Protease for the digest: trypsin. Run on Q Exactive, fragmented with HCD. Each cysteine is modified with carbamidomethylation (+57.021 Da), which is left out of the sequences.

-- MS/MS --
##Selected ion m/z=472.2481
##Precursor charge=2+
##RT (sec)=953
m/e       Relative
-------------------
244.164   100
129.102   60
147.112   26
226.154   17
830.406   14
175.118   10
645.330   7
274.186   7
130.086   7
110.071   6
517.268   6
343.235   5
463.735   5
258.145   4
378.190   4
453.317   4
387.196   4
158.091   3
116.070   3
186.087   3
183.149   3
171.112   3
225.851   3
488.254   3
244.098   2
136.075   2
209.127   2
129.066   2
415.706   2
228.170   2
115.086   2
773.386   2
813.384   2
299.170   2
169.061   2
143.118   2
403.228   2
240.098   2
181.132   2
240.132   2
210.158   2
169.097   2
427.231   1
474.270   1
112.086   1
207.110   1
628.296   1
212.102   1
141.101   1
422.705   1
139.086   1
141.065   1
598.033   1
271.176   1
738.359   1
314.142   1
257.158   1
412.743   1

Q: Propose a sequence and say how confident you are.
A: IGQQNEVR
Assignment confidence: 99%
Also possible: -

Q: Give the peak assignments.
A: immonium R-NH3 = 112.086, a2 = 143.118, y1-NH3 = 158.091, b2 = 171.112, y1 = 175.118, y2-NH3 = 257.158, a3 = 271.176, y2 = 274.186, b3 = 299.170, internal GQQ = 314.142, y6-H2O^2+ = 378.190, y6^2+ = 387.196, y3 = 403.228, y7^2+ = 415.706, b4 = 427.231, precursor-NH3^2+ = 463.735, y4 = 517.268, y5-NH3 = 628.296, y5 = 645.330, y6 = 773.386, y7-NH3 = 813.384, y7 = 830.406